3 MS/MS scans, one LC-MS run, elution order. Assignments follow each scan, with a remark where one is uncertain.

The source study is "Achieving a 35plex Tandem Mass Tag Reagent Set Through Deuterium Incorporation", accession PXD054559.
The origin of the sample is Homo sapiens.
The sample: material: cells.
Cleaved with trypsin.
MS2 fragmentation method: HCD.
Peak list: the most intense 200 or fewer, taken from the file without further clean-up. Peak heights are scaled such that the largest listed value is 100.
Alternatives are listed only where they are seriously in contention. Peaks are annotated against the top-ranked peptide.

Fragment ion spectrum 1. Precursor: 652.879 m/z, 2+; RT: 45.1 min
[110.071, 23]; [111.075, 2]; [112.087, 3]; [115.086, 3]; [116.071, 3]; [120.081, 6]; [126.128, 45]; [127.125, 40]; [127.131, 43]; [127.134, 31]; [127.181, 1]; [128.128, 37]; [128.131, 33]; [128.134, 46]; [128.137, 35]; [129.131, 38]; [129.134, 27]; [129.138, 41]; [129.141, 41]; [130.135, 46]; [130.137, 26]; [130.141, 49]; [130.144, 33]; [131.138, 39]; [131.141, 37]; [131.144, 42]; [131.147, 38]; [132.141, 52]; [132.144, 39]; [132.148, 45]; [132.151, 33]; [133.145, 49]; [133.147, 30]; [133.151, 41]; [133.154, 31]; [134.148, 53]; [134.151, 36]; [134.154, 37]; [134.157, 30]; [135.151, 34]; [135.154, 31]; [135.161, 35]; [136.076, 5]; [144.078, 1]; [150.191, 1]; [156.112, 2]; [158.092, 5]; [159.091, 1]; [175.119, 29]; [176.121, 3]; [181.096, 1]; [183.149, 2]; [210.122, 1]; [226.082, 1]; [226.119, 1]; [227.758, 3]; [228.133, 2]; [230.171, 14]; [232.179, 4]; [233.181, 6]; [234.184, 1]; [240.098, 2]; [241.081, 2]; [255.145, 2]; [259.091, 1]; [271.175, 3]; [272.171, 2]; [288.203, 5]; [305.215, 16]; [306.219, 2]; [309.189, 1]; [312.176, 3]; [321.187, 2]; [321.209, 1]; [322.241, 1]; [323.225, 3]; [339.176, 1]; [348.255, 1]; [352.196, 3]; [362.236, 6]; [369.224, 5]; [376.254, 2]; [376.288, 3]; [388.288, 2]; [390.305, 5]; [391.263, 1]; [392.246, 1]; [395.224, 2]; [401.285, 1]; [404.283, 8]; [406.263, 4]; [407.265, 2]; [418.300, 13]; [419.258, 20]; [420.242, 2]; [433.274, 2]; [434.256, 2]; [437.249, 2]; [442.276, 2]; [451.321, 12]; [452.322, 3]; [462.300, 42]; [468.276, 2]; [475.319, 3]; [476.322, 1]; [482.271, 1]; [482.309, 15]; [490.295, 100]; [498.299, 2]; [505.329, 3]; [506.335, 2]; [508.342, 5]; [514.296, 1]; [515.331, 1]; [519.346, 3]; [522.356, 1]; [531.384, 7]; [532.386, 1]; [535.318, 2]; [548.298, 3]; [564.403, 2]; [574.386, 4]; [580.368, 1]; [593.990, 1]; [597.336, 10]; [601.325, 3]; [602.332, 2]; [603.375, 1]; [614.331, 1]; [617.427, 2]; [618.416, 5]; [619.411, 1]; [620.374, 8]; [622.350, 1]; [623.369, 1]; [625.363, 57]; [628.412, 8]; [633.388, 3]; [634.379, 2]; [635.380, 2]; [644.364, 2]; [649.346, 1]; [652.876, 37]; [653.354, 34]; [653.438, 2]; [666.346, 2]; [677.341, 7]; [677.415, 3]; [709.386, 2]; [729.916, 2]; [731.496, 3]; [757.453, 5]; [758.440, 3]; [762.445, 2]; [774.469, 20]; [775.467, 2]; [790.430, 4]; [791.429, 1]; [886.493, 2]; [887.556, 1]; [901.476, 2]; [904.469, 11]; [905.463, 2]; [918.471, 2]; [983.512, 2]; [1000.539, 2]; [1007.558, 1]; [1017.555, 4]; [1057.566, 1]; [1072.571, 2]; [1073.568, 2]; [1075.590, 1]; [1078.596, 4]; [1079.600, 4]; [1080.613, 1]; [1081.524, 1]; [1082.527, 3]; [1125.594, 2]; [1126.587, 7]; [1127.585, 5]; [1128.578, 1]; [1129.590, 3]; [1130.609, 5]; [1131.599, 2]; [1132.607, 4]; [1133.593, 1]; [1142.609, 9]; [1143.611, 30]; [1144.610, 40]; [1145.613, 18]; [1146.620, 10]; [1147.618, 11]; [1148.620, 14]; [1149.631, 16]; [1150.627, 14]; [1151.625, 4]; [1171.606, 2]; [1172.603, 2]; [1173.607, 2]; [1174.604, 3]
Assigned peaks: {"175.119": "y1", "288.203": "y2", "401.285": "y3", "515.331": "y4", "628.412": "y5", "757.453": "y6", "886.493": "y7", "419.258": "b1", "548.298": "b2", "677.341": "b3", "790.430": "b4", "904.469": "b5", "1017.555": "b6", "158.092": "y1-17", "271.175": "y2-17", "498.299": "y4-17", "1000.539": "b6-17", "391.263": "a1", "649.346": "a3", "644.364": "precursor-17^2+", "652.876": "precursor^2+", "112.087": "imm R-17", "305.215": "tag ion", "126.128": "tag reporter", "127.125": "tag reporter", "127.131": "tag reporter", "127.134": "tag reporter", "128.128": "tag reporter", "128.131": "tag reporter", "128.134": "tag reporter", "128.137": "tag reporter", "129.131": "tag reporter", "129.134": "tag reporter", "129.138": "tag reporter", "129.141": "tag reporter", "130.135": "tag reporter", "130.137": "tag reporter", "130.141": "tag reporter", "130.144": "tag reporter", "131.138": "tag reporter", "131.141": "tag reporter", "131.144": "tag reporter", "131.147": "tag reporter", "132.141": "tag reporter", "132.144": "tag reporter", "132.148": "tag reporter", "132.151": "tag reporter", "133.145": "tag reporter", "133.147": "tag reporter", "133.151": "tag reporter", "133.154": "tag reporter", "134.148": "tag reporter", "134.151": "tag reporter", "134.154": "tag reporter", "134.157": "tag reporter", "135.151": "tag reporter", "135.154": "tag reporter", "135.161": "tag reporter", "176.121": "y1 isotope", "306.219": "tag ion isotope", "791.429": "b4 isotope"}
ID: (+304.21)-NEELNLLR (confidence 0.70); else (+304.21)-NEELNLIR (confidence 0.15)
Leucine and isoleucine cannot be told apart here.

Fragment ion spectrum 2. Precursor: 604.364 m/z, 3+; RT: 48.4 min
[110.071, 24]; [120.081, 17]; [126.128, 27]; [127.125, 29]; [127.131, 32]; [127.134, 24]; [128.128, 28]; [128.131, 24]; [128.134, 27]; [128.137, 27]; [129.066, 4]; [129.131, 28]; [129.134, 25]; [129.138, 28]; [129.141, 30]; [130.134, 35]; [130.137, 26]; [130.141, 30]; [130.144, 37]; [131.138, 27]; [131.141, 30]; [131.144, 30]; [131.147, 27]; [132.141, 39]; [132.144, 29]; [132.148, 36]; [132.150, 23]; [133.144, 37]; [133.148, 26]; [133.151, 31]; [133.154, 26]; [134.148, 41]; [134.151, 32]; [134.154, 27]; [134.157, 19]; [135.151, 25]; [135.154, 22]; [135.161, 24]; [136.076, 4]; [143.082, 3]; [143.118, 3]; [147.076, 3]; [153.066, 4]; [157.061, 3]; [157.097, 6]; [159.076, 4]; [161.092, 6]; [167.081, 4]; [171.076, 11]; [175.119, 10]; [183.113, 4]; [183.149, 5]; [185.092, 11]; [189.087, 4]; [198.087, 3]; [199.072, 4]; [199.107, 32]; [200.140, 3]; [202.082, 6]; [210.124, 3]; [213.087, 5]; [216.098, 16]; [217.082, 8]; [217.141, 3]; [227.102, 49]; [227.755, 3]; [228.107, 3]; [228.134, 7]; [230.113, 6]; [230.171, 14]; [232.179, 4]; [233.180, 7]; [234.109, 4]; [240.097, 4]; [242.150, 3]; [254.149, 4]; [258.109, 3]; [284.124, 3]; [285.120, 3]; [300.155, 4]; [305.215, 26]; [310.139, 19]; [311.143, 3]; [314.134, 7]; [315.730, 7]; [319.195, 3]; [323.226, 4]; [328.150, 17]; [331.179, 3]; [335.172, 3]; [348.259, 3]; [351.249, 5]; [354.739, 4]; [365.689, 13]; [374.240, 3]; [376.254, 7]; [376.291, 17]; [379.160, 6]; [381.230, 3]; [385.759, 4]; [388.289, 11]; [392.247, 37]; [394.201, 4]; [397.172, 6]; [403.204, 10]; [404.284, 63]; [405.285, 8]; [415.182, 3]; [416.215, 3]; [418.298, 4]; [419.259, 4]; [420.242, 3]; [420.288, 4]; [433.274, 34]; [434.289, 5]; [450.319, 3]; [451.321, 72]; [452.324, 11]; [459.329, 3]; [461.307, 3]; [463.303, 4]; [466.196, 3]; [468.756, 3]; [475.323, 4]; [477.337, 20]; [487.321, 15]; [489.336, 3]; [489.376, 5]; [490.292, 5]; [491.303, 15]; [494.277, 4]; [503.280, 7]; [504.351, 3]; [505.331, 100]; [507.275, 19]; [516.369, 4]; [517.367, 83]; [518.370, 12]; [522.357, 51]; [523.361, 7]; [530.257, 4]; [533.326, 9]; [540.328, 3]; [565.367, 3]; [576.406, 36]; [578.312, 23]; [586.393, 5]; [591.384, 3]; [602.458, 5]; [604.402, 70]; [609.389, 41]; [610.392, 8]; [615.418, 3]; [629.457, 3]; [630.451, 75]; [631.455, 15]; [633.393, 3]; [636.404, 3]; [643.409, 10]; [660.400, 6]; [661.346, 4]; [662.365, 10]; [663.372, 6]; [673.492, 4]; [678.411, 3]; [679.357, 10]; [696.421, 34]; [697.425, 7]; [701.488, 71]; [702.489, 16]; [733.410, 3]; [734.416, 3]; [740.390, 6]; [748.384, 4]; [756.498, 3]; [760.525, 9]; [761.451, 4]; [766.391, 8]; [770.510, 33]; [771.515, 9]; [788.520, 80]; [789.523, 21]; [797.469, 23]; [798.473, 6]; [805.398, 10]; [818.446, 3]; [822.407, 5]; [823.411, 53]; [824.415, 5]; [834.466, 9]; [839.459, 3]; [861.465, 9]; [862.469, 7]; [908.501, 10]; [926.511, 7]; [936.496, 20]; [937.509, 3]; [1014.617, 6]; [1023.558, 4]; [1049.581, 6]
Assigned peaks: {"451.321": "y1", "522.357": "y2", "609.389": "y3", "696.421": "y4", "797.469": "y5", "926.511": "y6", "1023.558": "y7", "404.284": "b1", "517.367": "b2", "630.451": "b3", "701.488": "b4", "788.520": "b5", "1014.617": "b7", "434.289": "y1-17", "505.331": "y2-17", "591.384": "y3-18", "678.411": "y4-18", "908.501": "y6-18", "503.280": "y7-18^2+", "770.510": "b5-18", "376.291": "a1", "489.376": "a2", "602.458": "a3", "673.492": "a4", "760.525": "a5", "157.097": "int. SP-28", "159.076": "int. AS", "161.092": "int. TS-28", "167.081": "int. SP-18", "171.076": "int. TS-18", "185.092": "int. SP", "189.087": "int. TS", "199.107": "int. PE-28", "227.102": "int. PE", "310.139": "int. PET-18", "314.134": "int. SPE", "328.150": "int. PET", "415.182": "int. SPET", "305.215": "tag ion", "126.128": "tag reporter", "127.125": "tag reporter", "127.131": "tag reporter", "127.134": "tag reporter", "128.128": "tag reporter", "128.131": "tag reporter", "128.134": "tag reporter", "128.137": "tag reporter", "129.131": "tag reporter", "129.134": "tag reporter", "129.138": "tag reporter", "129.141": "tag reporter", "130.134": "tag reporter", "130.137": "tag reporter", "130.141": "tag reporter", "130.144": "tag reporter", "131.138": "tag reporter", "131.141": "tag reporter", "131.144": "tag reporter", "131.147": "tag reporter", "132.141": "tag reporter", "132.144": "tag reporter", "132.148": "tag reporter", "132.150": "tag reporter", "133.144": "tag reporter", "133.148": "tag reporter", "133.151": "tag reporter", "133.154": "tag reporter", "134.148": "tag reporter", "134.151": "tag reporter", "134.154": "tag reporter", "134.157": "tag reporter", "135.151": "tag reporter", "135.154": "tag reporter", "135.161": "tag reporter", "228.107": "int. PE isotope", "311.143": "int. PET-18 isotope", "405.285": "b1 isotope", "452.324": "y1 isotope", "518.370": "b2 isotope", "523.361": "y2 isotope", "610.392": "y3 isotope", "631.455": "b3 isotope", "697.425": "y4 isotope", "702.489": "b4 isotope", "771.515": "b5-18 isotope", "789.523": "b5 isotope", "798.473": "y5 isotope"}
ID: (+304.21)-VILASPETSSAK(+304.21) (confidence 0.99)
PTMs: a TMTpro tag on the N-terminus and a TMTpro tag on K12
Cleavages seen: 11 of 11

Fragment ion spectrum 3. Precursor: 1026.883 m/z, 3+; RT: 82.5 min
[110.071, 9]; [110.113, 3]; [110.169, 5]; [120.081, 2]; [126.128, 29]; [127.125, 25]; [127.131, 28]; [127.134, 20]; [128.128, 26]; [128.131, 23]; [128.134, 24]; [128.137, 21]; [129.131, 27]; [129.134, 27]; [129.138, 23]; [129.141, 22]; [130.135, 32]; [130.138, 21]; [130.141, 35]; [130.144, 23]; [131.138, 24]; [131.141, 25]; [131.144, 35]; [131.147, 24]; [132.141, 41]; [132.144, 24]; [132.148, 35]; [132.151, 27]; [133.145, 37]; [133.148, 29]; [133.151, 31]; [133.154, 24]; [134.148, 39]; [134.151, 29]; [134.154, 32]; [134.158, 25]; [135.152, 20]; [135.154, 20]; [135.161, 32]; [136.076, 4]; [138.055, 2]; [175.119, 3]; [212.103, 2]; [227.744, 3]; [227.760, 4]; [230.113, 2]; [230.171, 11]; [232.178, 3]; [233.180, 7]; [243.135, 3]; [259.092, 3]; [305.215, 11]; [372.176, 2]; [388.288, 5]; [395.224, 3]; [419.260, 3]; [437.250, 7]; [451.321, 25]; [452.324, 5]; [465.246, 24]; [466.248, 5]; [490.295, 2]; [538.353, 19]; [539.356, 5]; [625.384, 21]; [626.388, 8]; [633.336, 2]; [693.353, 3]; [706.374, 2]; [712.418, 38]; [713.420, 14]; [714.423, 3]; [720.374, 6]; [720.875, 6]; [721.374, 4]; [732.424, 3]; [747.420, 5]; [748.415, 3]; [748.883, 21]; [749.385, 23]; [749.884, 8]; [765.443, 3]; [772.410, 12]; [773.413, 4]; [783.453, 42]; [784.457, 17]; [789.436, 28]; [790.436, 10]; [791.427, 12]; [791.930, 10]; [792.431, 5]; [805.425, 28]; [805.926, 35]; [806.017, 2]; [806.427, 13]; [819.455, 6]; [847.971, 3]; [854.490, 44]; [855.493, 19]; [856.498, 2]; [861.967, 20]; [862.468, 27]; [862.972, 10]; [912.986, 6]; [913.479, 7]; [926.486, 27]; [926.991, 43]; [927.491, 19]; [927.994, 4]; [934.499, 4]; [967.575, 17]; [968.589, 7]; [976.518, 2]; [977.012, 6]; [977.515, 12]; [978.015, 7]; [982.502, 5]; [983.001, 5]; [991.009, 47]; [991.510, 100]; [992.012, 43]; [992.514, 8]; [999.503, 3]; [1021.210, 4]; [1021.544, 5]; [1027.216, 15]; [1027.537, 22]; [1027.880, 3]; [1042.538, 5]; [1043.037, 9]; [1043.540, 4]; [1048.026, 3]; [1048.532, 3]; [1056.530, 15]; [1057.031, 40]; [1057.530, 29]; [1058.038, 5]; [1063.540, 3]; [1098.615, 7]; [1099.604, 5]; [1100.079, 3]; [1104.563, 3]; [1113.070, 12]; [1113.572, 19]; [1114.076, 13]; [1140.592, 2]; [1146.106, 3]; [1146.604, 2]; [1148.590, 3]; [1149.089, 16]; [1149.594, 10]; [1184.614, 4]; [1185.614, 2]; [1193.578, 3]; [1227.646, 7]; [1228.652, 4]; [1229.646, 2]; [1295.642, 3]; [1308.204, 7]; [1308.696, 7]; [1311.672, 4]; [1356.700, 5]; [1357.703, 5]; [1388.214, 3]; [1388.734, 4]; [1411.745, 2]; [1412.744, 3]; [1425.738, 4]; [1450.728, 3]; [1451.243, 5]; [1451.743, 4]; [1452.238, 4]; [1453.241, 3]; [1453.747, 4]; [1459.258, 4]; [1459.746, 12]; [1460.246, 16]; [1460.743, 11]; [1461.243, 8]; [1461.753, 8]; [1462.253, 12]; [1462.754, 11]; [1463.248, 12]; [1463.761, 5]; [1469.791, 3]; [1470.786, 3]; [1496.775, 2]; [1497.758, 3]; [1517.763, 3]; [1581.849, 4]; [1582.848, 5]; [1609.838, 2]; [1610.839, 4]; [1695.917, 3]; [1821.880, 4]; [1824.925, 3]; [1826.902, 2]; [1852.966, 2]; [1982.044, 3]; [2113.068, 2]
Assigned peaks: {"451.321": "y1", "538.353": "y2", "625.384": "y3", "712.418": "y4", "783.453": "y5", "854.490": "y6", "967.575": "y7", "1098.615": "y8", "1227.646": "y9", "1356.700": "y10", "1469.791": "y11", "465.246": "b1", "633.336": "b3", "789.436": "b4", "395.224": "b4^2+", "1311.672": "b10", "720.374": "b11^2+", "748.883": "b12^2+", "1609.838": "b13", "805.425": "b13^2+", "861.967": "b14^2+", "926.486": "b15^2+", "991.009": "b16^2+", "1056.530": "b17^2+", "1113.070": "b18^2+", "1148.590": "b19^2+", "765.443": "y5-18", "991.510": "y17-17^2+", "772.410": "b4-17", "982.502": "b16-17^2+", "1048.026": "b17-17^2+", "1104.563": "b18-17^2+", "437.250": "a1", "1581.849": "a13", "1021.210": "precursor-17^3+", "212.103": "int. AAS-18", "230.113": "int. AAS", "243.135": "int. LE", "259.092": "int. EE", "372.176": "int. LEE", "305.215": "tag ion", "126.128": "tag reporter", "127.125": "tag reporter", "127.131": "tag reporter", "127.134": "tag reporter", "128.128": "tag reporter", "128.131": "tag reporter", "128.134": "tag reporter", "128.137": "tag reporter", "129.131": "tag reporter", "129.134": "tag reporter", "129.138": "tag reporter", "129.141": "tag reporter", "130.135": "tag reporter", "130.138": "tag reporter", "130.141": "tag reporter", "130.144": "tag reporter", "131.138": "tag reporter", "131.141": "tag reporter", "131.144": "tag reporter", "131.147": "tag reporter", "132.141": "tag reporter", "132.144": "tag reporter", "132.148": "tag reporter", "132.151": "tag reporter", "133.145": "tag reporter", "133.148": "tag reporter", "133.151": "tag reporter", "133.154": "tag reporter", "134.148": "tag reporter", "134.151": "tag reporter", "134.154": "tag reporter", "134.158": "tag reporter", "135.152": "tag reporter", "135.154": "tag reporter", "135.161": "tag reporter", "452.324": "y1 isotope", "466.248": "b1 isotope", "539.356": "y2 isotope", "626.388": "y3 isotope", "713.420": "y4 isotope", "714.423": "y4 2nd isotope", "720.875": "b11^2+ isotope", "721.374": "b11^2+ 2nd isotope", "749.385": "b12^2+ isotope", "749.884": "b12^2+ 2nd isotope", "773.413": "b4-17 isotope", "784.457": "y5 isotope", "790.436": "b4 isotope", "805.926": "b13^2+ isotope", "806.427": "b13^2+ 2nd isotope", "855.493": "y6 isotope", "856.498": "y6 2nd isotope", "862.468": "b14^2+ isotope", "862.972": "b14^2+ 2nd isotope", "926.991": "b15^2+ isotope", "927.491": "b15^2+ 2nd isotope", "927.994": "b15^2+ 3rd isotope", "983.001": "b16-17^2+ isotope", "992.012": "y17-17^2+ isotope", "992.514": "y17-17^2+ 2nd isotope", "1021.544": "precursor-17^3+ isotope", "1048.532": "b17-17^2+ isotope", "1113.572": "b18^2+ isotope", "1114.076": "b18^2+ 2nd isotope", "1228.652": "y9 isotope", "1229.646": "y9 2nd isotope", "1357.703": "y10 isotope", "1470.786": "y11 isotope", "1582.848": "a13 isotope", "1610.839": "b13 isotope"}
ID: (+304.21)-C(+57.02)PARPPPSGSQGLLEEMLAASSSK(+304.21) (confidence 0.99)
PTMs: a TMTpro tag on the N-terminus, carbamidomethylation on C1 and a TMTpro tag on K24
Cleavages seen: 17 of 23